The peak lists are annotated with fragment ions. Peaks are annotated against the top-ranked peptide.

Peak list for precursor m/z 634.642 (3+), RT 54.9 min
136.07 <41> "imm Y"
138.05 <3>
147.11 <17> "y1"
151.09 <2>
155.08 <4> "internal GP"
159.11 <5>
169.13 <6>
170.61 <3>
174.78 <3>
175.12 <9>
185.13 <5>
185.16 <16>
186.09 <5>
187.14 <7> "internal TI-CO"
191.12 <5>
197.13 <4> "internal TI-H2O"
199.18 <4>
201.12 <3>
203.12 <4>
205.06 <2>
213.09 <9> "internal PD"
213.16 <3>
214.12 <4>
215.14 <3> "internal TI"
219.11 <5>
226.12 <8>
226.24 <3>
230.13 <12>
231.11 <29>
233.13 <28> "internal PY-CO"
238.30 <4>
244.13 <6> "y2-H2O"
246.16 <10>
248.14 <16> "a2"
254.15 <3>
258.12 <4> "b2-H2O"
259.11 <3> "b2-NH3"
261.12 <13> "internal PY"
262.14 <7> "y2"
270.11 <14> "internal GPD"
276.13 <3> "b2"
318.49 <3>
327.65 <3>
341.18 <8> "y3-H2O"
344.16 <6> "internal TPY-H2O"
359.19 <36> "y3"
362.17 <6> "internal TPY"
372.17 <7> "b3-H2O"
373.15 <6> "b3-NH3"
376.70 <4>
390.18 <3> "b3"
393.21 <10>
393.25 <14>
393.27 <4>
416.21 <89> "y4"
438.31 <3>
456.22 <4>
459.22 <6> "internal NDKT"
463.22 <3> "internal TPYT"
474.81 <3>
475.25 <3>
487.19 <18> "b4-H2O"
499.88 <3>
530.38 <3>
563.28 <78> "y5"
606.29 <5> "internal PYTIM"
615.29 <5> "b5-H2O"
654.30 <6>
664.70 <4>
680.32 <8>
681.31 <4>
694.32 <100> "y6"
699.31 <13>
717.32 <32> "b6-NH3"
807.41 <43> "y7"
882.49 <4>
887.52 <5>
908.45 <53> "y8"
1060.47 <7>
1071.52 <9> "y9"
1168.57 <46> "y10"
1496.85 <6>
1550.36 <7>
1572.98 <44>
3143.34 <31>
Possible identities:
#1 QFNDKTPYTIMFGPDK (99%)
Elemental formula: C87H128N20O26S
Calculated mass: 1900.9029 Da
Backbone bonds with an ion: 12 of 15
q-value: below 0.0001
Species: Schistosoma mansoni
Order not shown by the fragments: Q1-F2, D4-T6

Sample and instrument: Species sampled: Schistosoma mansoni. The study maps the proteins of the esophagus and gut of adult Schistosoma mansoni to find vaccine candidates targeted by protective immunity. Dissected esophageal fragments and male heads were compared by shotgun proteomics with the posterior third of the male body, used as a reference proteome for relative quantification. Recorded for this sample: material: esophageal fragment; time: adult, 45 days after mouse infection. Peptides were generated by digestion with trypsin.